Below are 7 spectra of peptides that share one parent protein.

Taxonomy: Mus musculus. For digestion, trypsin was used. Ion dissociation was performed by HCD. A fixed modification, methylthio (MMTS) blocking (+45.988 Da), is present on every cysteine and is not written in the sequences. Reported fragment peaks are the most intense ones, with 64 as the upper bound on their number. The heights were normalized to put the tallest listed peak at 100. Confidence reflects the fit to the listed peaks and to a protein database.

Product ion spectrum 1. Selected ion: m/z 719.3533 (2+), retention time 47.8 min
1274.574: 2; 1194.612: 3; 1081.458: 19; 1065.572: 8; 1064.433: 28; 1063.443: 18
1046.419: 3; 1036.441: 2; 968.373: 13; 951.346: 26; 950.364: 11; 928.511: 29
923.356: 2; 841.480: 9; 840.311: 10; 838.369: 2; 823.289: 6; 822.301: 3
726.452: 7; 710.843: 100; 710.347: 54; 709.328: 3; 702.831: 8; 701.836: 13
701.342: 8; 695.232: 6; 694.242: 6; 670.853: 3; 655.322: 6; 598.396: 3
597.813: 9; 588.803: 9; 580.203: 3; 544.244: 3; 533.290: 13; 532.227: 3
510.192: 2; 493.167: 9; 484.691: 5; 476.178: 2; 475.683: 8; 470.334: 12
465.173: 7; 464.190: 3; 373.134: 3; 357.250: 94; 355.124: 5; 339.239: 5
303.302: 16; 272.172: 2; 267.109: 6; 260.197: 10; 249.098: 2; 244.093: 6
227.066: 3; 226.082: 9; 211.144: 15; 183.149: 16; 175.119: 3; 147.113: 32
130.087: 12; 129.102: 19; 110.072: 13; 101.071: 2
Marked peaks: y1 (147.113), y2 (260.197), y3 (357.250), y4 (470.334), y5 (598.396), y6 (726.452), y7 (841.480), y8 (928.511), y9 (1065.572), y9(2+) (533.290), y10 (1194.612), y10(2+) (597.813), y11(2+) (655.322), b2 (244.093), b3 (373.134), b4 (510.192), b7 (840.311), b8 (968.373), b8(2+) (484.691), b9 (1081.458), y1-18 (129.102), y1-17 (130.087), y3-18 (339.239), y10-18(2+) (588.803), b2-18 (226.082), b2-17 (227.066), b3-18 (355.124), b4-17 (493.167), b5-17 (580.203), b6-18 (694.242), b6-17 (695.232), b7-18 (822.301), b7-17 (823.289), b8-18 (950.364), b8-17 (951.346), b8-18(2+) (475.683), b8-17(2+) (476.178), b9-18 (1063.443), b9-17 (1064.433), b9-18(2+) (532.227), b11-17 (1274.574), a1 (101.071), parent-18(2+) (710.347), parent-17(2+) (710.843), int(LP-28) (183.149), int(LP) (211.144), int(EH-18) (249.098), int(EH) (267.109), immonium H (110.072)
Ranking:
1. QDEHSDQQLPLK - 0.99

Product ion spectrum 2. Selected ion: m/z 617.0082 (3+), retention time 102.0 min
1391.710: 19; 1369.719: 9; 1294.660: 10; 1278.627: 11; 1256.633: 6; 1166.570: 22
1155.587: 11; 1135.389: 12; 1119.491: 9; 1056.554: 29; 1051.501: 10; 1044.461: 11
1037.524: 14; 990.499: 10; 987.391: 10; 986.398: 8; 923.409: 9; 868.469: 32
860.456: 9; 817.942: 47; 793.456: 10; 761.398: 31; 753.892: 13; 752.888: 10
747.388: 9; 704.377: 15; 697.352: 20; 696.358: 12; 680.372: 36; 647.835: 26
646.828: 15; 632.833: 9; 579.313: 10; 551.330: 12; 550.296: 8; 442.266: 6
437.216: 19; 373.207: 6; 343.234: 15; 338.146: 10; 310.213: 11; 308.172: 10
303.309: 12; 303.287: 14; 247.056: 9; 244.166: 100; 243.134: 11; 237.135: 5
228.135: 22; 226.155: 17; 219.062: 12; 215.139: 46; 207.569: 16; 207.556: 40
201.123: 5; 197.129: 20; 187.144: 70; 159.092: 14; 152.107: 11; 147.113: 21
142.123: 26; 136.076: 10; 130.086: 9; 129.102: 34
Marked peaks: y1 (147.113), y2 (244.166), y3 (343.234), y5 (551.330), y6 (680.372), y7 (793.456), y9 (1037.524), y10 (1166.570), y11 (1294.660), y11(2+) (647.835), y12(2+) (704.377), y13(2+) (761.398), y14(2+) (817.942), y15(2+) (868.469), y15(3+) (579.313), b2 (215.139), b4 (442.266), b9 (1056.554), b12 (1369.719), b13(2+) (753.892), y1-18 (129.102), y1-17 (130.086), y2-18 (226.155), y13-17(2+) (752.888), b2-18 (197.129), b3-18 (310.213), a2 (187.144), int(LN) (228.135), int(HV) (237.135), int(EI) (243.134), int(AHV) (308.172), int(EAH) (338.146), int(EAHV) (437.216)
Ranking:
1. LTLNLKEDEIEAHVPK - 0.99

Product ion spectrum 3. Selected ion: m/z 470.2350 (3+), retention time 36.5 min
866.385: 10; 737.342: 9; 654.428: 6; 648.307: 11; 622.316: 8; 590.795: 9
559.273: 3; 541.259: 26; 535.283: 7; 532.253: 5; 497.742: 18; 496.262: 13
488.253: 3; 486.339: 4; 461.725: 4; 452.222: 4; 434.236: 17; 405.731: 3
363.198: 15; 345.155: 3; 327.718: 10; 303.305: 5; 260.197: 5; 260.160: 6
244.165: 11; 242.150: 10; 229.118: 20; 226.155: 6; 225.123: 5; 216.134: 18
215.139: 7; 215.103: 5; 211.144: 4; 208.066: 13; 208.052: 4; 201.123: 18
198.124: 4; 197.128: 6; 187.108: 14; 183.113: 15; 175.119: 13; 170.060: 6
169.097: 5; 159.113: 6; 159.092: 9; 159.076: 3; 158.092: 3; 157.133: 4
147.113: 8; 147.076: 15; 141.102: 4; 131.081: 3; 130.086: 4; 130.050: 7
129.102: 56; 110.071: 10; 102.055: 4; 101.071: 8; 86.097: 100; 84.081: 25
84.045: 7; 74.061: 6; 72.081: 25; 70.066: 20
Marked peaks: y1 (175.119), y3 (363.198), y4 (434.236), y5 (535.283), y6 (622.316), y7 (737.342), y8 (866.385), y9(2+) (497.742), y10(2+) (541.259), y11(2+) (590.795), y12(2+) (648.307), b2 (229.118), y1-17 (158.092), y10-18(2+) (532.253), a2 (201.123), int(AS-28) (131.081), int(AS) (159.076), int(VS-28) (159.113), int(VS-18) (169.097), int(VS) (187.108), int(SK-18) (198.124), int(DV) (215.103), int(SK) (216.134), immonium V (72.081), immonium T (74.061), immonium E-18 (84.045), immonium K-17 (84.081), immonium L/I (86.097), immonium E (102.055)
Ranking:
1. LDVSKEDSTASTR - 0.99

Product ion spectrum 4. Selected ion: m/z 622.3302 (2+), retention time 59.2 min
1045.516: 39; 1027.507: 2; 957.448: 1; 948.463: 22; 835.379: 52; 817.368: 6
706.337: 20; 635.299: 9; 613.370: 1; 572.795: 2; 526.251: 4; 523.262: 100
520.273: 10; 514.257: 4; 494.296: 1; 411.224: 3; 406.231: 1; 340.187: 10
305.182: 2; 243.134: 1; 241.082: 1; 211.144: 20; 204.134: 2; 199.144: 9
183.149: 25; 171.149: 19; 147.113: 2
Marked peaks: y1 (147.113), y2 (204.134), y3 (305.182), y4 (406.231), y6 (520.273), y7 (635.299), y8 (706.337), y9 (835.379), y10 (948.463), y11 (1045.516), y11(2+) (523.262), y12(2+) (572.795), b2 (199.144), y9-18 (817.368), y11-18 (1027.507), y11-18(2+) (514.257), a2 (171.149), int(PL-28) (183.149), int(PL) (211.144), int(LE) (243.134), int(PLE) (340.187), int(PLEA) (411.224), int(PLEAD) (526.251)
Ranking:
1. VVPLEADGGTTGK - 0.99

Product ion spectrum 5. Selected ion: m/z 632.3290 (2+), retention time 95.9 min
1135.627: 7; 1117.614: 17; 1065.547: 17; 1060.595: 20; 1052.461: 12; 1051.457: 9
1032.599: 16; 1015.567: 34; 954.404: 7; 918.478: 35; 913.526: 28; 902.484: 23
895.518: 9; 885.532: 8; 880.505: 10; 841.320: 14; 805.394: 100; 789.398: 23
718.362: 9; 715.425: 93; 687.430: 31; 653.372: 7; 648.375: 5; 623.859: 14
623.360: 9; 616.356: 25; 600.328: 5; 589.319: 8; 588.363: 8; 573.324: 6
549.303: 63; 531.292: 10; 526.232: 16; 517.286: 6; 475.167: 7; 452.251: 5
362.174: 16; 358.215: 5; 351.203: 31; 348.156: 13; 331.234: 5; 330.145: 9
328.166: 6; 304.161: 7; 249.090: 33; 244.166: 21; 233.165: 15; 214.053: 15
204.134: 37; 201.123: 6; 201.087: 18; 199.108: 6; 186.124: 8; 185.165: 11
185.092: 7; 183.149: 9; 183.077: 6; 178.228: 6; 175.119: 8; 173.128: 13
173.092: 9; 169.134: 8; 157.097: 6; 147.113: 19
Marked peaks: y1 (147.113), y2 (244.166), y5 (573.324), y7 (789.398), y8 (902.484), y9 (1015.567), b2 (249.090), b3 (362.174), b2-64 (185.092), parent-64(2+) (600.328)
Ranking:
1. TM[Oxidation]LLTDISEPK - 0.99
Apparently also in the isolation window: RFVNVVPTFGK [z=2] - y2 (204.134), y3 (351.203), y4 (452.251), b4 (517.286), y5 (549.303), b5 (616.356), y6 (648.375), b6 (715.425), b8 (913.526), b9 (1060.595), b10 (1117.614)

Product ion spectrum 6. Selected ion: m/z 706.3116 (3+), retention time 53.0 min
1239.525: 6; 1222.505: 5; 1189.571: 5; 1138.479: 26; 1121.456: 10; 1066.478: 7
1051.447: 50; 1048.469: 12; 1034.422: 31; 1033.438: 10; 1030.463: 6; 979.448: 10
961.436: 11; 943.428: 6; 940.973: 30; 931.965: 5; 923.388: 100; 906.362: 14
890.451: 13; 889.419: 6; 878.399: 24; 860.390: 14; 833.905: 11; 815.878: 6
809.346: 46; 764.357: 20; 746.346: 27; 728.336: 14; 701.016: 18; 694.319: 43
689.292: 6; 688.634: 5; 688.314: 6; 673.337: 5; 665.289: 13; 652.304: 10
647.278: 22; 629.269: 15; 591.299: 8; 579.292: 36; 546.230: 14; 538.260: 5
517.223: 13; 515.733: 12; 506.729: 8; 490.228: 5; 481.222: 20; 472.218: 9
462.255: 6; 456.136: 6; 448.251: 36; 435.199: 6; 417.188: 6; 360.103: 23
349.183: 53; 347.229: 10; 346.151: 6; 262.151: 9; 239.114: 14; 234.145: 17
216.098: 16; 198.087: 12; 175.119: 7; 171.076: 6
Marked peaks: y1 (175.119), y2 (262.151), y3 (349.183), y4 (448.251), y5 (579.292), y6 (694.319), y7 (809.346), y8 (923.388), y9 (1051.447), y10 (1138.479), y11 (1239.525), b4 (435.199), b6 (665.289), b7 (764.357), b8 (878.399), b9 (979.448), b9(2+) (490.228), b10 (1066.478), y8-17 (906.362), y9-18 (1033.438), y9-17 (1034.422), y9-18(2+) (517.223), y10-17 (1121.456), y11-17 (1222.505), b3-18 (346.151), b4-18 (417.188), b5-18 (546.230), b6-18 (647.278), b7-18 (746.346), b8-18 (860.390), b9-18 (961.436), b9-18(2+) (481.222), b10-18 (1048.469), int(NT-18) (198.087), int(NT) (216.098)
Ranking:
1. EPHAETVNTSQNDDMVSSR - 0.99

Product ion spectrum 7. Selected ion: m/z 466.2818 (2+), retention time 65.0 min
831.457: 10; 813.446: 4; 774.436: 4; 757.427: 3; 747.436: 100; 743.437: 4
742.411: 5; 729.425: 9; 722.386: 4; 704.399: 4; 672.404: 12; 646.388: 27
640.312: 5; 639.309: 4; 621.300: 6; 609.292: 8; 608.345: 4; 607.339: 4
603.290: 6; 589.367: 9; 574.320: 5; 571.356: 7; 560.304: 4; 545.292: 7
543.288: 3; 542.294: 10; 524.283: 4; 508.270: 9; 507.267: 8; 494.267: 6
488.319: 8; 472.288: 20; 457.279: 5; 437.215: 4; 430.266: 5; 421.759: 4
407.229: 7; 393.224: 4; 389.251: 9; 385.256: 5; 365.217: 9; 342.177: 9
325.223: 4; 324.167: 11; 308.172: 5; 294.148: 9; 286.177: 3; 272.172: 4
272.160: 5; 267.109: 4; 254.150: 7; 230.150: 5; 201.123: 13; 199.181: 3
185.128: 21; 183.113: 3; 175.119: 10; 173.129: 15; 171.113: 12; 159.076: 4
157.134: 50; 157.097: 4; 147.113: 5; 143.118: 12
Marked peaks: y1 (175.119), y3 (389.251), y4 (488.319), y5 (589.367), y6 (646.388), y7 (747.436), b2 (185.128), b3 (286.177), y5-18 (571.356), y7-18 (729.425), y7-18(2+) (365.217), y8-18(2+) (421.759), a2 (157.134), parent-18(2+) (457.279), int(TG) (159.076), int(TV-28) (173.129), int(TV-18) (183.113), int(TV) (201.123), int(ITG-18) (254.150), int(ITG) (272.160)
Ranking:
1. AITGTVLTR - 0.99
Apparently also in the isolation window: GIHETTFNSIM[Oxidation]K [z=3] - y1 (147.113), b2 (171.113), y2 (294.148), b3 (308.172), b4 (437.215), y4 (494.267), b6 (639.309)

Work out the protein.
Protein ELYS (Ahctf1, Q8CJF7).